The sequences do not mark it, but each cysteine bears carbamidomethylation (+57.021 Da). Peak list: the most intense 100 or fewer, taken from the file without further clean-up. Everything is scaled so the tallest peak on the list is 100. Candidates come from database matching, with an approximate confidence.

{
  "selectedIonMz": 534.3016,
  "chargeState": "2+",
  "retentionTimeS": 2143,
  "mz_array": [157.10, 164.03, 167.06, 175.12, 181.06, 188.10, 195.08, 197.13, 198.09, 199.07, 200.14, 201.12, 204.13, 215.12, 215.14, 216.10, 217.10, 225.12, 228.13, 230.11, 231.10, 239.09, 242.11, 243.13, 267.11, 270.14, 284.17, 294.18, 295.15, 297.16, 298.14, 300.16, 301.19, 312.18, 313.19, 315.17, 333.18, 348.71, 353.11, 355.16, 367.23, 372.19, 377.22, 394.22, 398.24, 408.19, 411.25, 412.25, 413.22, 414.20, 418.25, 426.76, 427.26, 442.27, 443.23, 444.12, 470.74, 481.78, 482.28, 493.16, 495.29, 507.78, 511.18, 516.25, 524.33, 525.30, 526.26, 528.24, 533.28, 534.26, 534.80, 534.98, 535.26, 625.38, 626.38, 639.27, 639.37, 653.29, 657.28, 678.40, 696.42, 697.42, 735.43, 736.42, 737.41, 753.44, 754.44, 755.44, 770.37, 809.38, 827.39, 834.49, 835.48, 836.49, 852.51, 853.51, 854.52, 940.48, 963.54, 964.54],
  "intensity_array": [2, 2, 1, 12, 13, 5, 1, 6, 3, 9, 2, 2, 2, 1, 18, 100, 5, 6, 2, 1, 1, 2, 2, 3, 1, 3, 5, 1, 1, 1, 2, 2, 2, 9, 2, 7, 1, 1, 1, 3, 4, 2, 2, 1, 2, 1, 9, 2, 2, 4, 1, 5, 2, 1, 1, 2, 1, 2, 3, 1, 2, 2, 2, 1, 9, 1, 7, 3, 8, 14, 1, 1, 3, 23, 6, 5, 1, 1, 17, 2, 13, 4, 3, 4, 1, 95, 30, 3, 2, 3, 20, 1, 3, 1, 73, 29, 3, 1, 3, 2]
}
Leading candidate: SQVGATIVHR
Confidence in the match: firm
Modified residues: none
Chemical formula: C45H78N16O14
Theoretical neutral mass: 1066.5883 Da
Bond coverage: 8 of 9
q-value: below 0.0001
Source protein: Myo-inositol-1-phosphate synthase GAPDH-like domain-containing protein (aq_1763, O67641)
Observed mass: 1066.589 Da
Residues whose order the peaks leave open: S1-Q2
What each peak is: 216.10 b2, 753.44 y7, 852.51 y8, 754.44 y7 iso1, 853.51 y8 iso1, 625.38 y5, 215.14 int(TI), 696.42 y6, 175.12 y1, 199.07 b2-NH3, 411.25 y3, 312.18 y2, 524.33 y4, 315.17 b3, 626.38 y5 iso1, 197.13 int(TI-H2O), 217.10 b2 iso1, 188.10 a2, 426.76 y8^2+, 697.42 y6 iso1, 198.09 b2-H2O, 755.44 y7 iso2, 854.52 y8 iso2, 355.16 b4-NH3, 963.54 y9-NH3, 835.48 y8-NH3, 735.43 y7-H2O, 377.22 y7^2+, 427.26 y8^2+ iso1, 481.78 y9-H2O^2+, 157.10 int(VG), 964.54 y9-NH3 iso1, 228.13 int(QV), 298.14 b3-NH3, 200.14 int(QV-CO), 412.25 y3 iso1, 372.19 b4, 443.23 b5, 525.30 parent-H2O^2+, 348.71 y6^2+, 297.16 b3-H2O, 836.49 y8-NH3 iso1, 394.22 y3-NH3, 230.11 int(GAT), 834.49 y8-H2O, 295.15 y2-NH3
Likely also present: ELGIEDEHK, charge 2, m/z 535.26; its peaks: 243.13 b2, 284.17 y2, 300.16 b3, 413.22 y3, 528.24 y4, 657.28 y5, 770.37 y6, 827.39 y7, 940.48 y8

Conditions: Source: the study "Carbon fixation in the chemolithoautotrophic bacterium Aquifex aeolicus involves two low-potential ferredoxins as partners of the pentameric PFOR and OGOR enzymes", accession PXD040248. Taxonomy: Aquifex aeolicus. Cells lysed, total soluble and membrane proteins solubilised in 5% SDS, trypsin digested on S-Trap micro columns; nano-LC C18 (EASY-spray) on Q Exactive Plus, top-10 data-dependent acquisition, Proteome Discoverer/Sequest search. Digestion of the proteins employed trypsin. The fragmentation method was HCD.